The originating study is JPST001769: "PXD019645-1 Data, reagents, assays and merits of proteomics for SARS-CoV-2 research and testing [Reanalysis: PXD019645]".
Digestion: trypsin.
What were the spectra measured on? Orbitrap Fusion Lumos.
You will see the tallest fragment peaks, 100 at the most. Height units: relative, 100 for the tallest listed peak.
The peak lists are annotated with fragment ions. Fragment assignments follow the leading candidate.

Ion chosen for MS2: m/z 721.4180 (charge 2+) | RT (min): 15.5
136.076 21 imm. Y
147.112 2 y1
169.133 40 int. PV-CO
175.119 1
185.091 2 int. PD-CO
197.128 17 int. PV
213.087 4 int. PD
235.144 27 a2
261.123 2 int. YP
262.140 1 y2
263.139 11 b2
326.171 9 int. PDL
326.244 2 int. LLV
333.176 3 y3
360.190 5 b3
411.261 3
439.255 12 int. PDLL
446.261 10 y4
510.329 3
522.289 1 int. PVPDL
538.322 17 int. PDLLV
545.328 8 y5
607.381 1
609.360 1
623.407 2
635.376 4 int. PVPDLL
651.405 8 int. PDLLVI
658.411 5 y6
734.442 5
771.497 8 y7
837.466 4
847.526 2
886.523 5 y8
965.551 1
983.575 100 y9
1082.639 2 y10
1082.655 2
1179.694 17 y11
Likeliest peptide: VYPVPDLLVIADK
Reliability: 99%
PTMs: none; Formula: C69H112N14O19; Precursor error: -0.9 ppm; Share of listed intensity explained: 93%; Backbone bonds with an ion: 11 of 12; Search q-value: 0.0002; Observed mass: 1440.821 Da; Stretches of unproven order: V1-Y2